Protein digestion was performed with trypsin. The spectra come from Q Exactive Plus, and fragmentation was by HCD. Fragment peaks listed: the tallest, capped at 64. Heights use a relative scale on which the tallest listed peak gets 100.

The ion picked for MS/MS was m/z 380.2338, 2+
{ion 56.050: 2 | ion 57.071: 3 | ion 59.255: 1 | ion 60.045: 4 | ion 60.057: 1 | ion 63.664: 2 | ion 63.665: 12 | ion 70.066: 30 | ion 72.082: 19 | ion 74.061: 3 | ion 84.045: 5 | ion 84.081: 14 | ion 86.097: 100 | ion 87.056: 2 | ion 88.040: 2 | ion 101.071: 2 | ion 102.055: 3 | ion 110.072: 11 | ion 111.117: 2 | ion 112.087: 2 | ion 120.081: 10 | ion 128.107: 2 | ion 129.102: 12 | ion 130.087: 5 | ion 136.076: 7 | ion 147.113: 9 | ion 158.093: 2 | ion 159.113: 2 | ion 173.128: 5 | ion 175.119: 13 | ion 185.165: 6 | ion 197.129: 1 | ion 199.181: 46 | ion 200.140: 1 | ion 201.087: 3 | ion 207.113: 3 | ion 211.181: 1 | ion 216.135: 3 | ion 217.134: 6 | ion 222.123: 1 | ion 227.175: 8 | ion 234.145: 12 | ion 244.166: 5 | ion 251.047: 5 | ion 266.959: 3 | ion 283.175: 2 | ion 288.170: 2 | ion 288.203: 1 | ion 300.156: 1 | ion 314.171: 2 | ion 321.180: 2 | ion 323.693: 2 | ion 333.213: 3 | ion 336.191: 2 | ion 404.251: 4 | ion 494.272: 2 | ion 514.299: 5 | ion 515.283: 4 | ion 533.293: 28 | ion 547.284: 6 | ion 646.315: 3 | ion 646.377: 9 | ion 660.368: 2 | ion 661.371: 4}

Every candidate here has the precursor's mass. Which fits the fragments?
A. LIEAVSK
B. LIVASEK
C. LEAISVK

Chosen: A (LIEAVSK). b and y ions that find a matching peak: 8 for A, 5 for B and 5 for C.

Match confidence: almost certain
Explained peaks: Imm-L/I = 86.097 | a2 = 199.181 | y5 = 533.293 | Imm-V = 72.082 | Imm-K-NH3 = 84.081 | y1-H2O = 129.102 | y2 = 234.145 | y6 = 646.377 | y1 = 147.113 | b2 = 227.175 | y1-NH3 = 130.087 | Imm-E-H2O = 84.045 | y4 = 404.251 | Imm-S = 60.045 | y5-H2O = 515.283 | Imm-E = 102.055 | y3 = 333.213 | y2-H2O = 216.135 | internal EA = 201.087 | internal IEA = 314.171 | y6²⁺ = 323.693 | internal EAV = 300.156